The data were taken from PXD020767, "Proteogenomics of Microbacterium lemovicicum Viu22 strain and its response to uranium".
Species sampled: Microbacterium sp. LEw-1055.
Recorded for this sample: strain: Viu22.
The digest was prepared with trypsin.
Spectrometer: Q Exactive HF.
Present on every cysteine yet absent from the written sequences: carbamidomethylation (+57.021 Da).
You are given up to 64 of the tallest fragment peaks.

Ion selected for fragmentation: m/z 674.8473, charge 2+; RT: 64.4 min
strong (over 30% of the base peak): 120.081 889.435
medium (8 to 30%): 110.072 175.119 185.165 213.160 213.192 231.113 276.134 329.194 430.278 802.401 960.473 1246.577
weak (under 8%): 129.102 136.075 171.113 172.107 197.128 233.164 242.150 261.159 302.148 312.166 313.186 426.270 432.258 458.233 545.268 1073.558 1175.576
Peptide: GAFLASGSLSEPGR, probability 0.99
Modified residues: none; Chemical formula: C58H93N17O20; Theoretical neutral mass: 1347.6783 Da; Share of listed intensity explained: 69%; Bonds covered: 8 of 13; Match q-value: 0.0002; Residues the ladder does not order: G1-F3, G7-L9, P12-G13
Marked peaks: 120.081 [Imm-F]; 175.119 [y1]; 233.164 [internal FL-CO]; 261.159 [internal FL]; 276.134 [b3]; 312.166 [y3-NH3]; 329.194 [y3]; 458.233 [y4]; 545.268 [y5]; 802.401 [y8]; 889.435 [y9]; 960.473 [y10]; 1073.558 [y11]